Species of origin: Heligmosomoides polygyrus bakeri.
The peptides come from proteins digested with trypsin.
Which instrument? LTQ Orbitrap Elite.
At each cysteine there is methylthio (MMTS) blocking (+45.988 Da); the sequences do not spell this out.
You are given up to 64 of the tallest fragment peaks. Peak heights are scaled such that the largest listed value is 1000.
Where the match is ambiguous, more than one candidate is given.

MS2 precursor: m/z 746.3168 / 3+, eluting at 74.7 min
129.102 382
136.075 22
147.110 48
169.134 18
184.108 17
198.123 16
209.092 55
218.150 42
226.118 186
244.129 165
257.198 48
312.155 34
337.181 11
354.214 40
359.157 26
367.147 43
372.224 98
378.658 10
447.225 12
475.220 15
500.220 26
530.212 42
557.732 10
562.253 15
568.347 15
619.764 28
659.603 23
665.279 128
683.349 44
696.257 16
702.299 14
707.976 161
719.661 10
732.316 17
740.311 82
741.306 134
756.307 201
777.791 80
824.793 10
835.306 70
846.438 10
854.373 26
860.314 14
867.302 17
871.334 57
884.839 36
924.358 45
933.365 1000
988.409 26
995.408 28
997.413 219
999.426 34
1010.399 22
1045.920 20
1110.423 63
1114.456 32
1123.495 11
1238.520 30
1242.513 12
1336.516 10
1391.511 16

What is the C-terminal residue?
Lysine, i.e. K.

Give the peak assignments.
y2 = 218.150 | y3 = 367.147 | y4 = 530.212 | y6 = 756.307 | y6++ = 378.658 | y7 = 871.334 | y8 = 999.426 | y8++ = 500.220 | y9 = 1114.456 | y9++ = 557.732 | y10 = 1242.513 | y11 = 1391.511 | y11++ = 696.257 | y12++ = 777.791 | y13++ = 835.306 | y14++ = 884.839 | y15++ = 933.365 | y16++ = 997.413 | y16+++ = 665.279 | y17+++ = 707.976 | b2 = 244.129 | b3 = 372.224 | b5 = 568.347 | b7 = 846.438 | b9 = 1123.495 | b9++ = 562.253 | b10 = 1238.520 | b10++ = 619.764 | b14++ = 854.373 | b16++ = 1010.399 | b17++ = 1045.920 | y1-H2O = 129.102 | y15-H2O++ = 924.358 | y16-H2O++ = 988.409 | b2-H2O = 226.118 | b3-H2O = 354.214 | b12-H2O++ = 732.316 | precursor-H2O+++ = 740.311 | KK internal = 257.198 | PVD internal = 312.155 | DKD internal = 359.157 | PVDY internal = 475.220 | imm Y = 136.075

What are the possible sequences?
#1 DKKPVDYCQDKDPEYCAK [0.99]